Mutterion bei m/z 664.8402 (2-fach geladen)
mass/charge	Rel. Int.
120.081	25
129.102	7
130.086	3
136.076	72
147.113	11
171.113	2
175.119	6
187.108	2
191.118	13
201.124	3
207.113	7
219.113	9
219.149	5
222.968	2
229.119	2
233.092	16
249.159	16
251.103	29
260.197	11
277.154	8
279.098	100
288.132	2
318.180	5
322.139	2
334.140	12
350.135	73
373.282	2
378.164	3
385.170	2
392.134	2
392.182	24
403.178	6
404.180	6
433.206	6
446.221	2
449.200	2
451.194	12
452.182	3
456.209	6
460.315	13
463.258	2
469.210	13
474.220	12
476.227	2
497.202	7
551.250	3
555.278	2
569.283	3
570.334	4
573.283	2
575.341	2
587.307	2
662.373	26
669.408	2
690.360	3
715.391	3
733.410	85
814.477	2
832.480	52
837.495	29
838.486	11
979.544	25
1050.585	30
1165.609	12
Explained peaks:
y1+: 147.113
y2+: 260.197
y3+: 373.282
y4+: 460.315
y5+: 575.341
y6+: 662.373
y7+: 733.410
y8+: 832.480
y9+: 979.544
y10+: 1050.585
y11+: 1165.609
b2+: 279.098
b3+: 350.135
b4+: 497.202
y1-H2O+: 129.102
y1-NH3+: 130.086
a2+: 251.103
a3+: 322.139
a4+: 469.210
VA internal: 171.113
AF-CO internal: 191.118
SL internal: 201.124
AF internal: 219.113
AFV internal: 318.180
DAF internal: 334.140
DAFV internal: 433.206
F immonium: 120.081
Y immonium: 136.076
Putative IDs: {"YDAFVASDSLIK": "99%"}
Molecular formula: C61H93N13O20; Calculated mass: 1327.6660 Da; Precursor error: -0.1 ppm; Protein: Ribosomal protein (BJF96_g1783, A0A2J8DSQ3); Position in protein: 107-118; Species: Verticillium dahliae; Residues the ladder does not order: none

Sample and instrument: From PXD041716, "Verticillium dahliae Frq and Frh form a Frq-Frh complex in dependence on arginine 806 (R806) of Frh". Organism of origin: Verticillium dahliae JR2. Proteolytic enzyme: trypsin. Instrument for these spectra: Q Exactive HF. Fragment peaks have been charge-reduced to 1+ wherever their charge could be determined.